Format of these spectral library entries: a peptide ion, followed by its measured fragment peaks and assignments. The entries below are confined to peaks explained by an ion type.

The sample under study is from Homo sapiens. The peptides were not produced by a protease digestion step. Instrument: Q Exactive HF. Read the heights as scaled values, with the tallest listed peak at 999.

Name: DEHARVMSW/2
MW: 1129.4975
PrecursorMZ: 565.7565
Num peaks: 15
84.045 309 imm E-H2O
104.053 122 imm M
110.072 447 imm H
159.092 232 imm W
205.098 278 y1
217.082 193 a2
292.130 227 y2
434.716 130 y7-H2O++
463.710 120 b8++
678.340 142 y5
708.344 256 b6
749.380 432 y6
839.380 157 b7
886.429 999 y7
926.411 91 b8
How sure: 0.99

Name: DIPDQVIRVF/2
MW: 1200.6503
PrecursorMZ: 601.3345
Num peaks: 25
84.045 29 imm Q-NH3
86.097 139 imm L/I
101.072 27 imm Q
120.081 120 imm F
166.087 58 y1
185.093 37 int PD-CO
201.124 273 a2
213.088 91 int PD
228.135 11 int QV
229.119 51 b2
265.155 15 y2
341.146 96 int PDQ
421.257 78 y3
440.215 47 int PDQV
478.271 18 y8-H2O++
534.341 162 y4
633.409 122 y5
709.401 134 int PDQVIR
744.441 19 y6-NH3
761.469 231 y6
859.465 23 y7-NH3
876.496 251 y7
937.513 11 b8
956.525 43 y8-NH3
973.550 999 y8
How sure: 0.90
Other contenders: DLPDQVLRVF [0.10]

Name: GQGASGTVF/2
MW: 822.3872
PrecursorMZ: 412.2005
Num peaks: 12
72.082 600 imm V
74.061 42 imm T
120.081 748 imm F
166.087 999 y1
169.061 32 b2-NH3
186.088 84 b2
201.124 55 int TV
243.110 43 b3
265.154 42 y2
297.119 34 b4-NH3
314.147 38 b4
541.234 47 b7-H2O
How sure: 0.99

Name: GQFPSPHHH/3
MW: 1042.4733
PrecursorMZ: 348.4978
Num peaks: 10
110.072 930 imm H
120.081 602 imm F
156.077 999 y1
169.061 420 b2-NH3
275.125 362 y2-H2O
293.136 193 y2
356.171 97 y6++
430.197 96 y3
527.248 431 y4
614.280 157 y5
How sure: 0.99

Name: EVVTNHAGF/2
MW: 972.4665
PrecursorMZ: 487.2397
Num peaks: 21
72.082 999 imm V
74.061 104 imm T
84.045 249 imm E-H2O
87.056 83 imm N
102.056 166 a1
110.072 75 imm H
120.081 559 imm F
166.087 232 y1
201.124 768 a2
211.108 103 b2-H2O
229.119 266 b2
353.156 104 int TNH
373.186 110 y7++
424.195 215 int TNHA
431.204 113 y4
452.226 62 int VTNH
528.225 60 y5-NH3
545.248 158 y5
629.271 72 y6-NH3
646.295 479 y6
745.362 224 y7
How sure: 0.99